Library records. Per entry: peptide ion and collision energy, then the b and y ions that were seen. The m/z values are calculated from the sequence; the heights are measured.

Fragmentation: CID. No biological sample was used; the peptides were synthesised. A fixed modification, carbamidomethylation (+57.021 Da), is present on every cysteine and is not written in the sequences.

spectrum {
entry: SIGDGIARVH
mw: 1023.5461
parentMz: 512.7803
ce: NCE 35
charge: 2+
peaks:
156.077: 10% "y1+"
201.123: 24% "b2+"
255.145: 6% "y2+"
258.145: 8% "b3+"
298.187: 2% "y5++"
326.698: 21% "y6++"
373.172: 25% "b4+"
384.212: 13% "y7++"
385.711: 4% "b8++"
411.246: 17% "y3+"
412.722: 100% "y8++"
430.193: 7% "b5+"
435.246: 7% "b9++"
469.264: 15% "y9++"
482.283: 78% "y4+"
543.277: 8% "b6+"
595.367: 13% "y5+"
614.314: 6% "b7+"
652.389: 76% "y6+"
767.416: 10% "y7+"
770.416: 14% "b8+"
824.437: 87% "y8+"
869.484: 48% "b9+"
}

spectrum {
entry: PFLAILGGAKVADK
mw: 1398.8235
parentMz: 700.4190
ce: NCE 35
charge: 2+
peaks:
245.128: 15% "b2+"
262.140: 6% "y2+"
333.177: 6% "y3+"
358.213: 22% "b3+"
429.250: 41% "b4+"
432.245: 8% "y4+"
484.800: 3% "b10++"
486.298: 4% "y10++"
521.816: 2% "y11++"
534.334: 2% "b11++"
542.334: 43% "b5+"
560.340: 6% "y5+"
569.853: 3% "b12++"
578.358: 21% "y12++"
627.366: 17% "b13++"
631.377: 6% "y6+"
651.893: 8% "y13++"
655.418: 35% "b6+"
688.399: 17% "y7+"
712.439: 9% "b7+"
745.420: 100% "y8+"
769.461: 3% "b8+"
840.498: 12% "b9+"
858.504: 76% "y9+"
968.593: 6% "b10+"
971.588: 35% "y10+"
1042.625: 29% "y11+"
1067.661: 11% "b11+"
1138.698: 9% "b12+"
1155.710: 13% "y12+"
1253.725: 16% "b13+"
}

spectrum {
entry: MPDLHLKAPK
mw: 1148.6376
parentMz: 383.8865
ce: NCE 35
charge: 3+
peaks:
344.127: 1% "b3+"
403.766: 5% "y7++"
461.279: 5% "y8++"
509.806: 100% "y9++"
}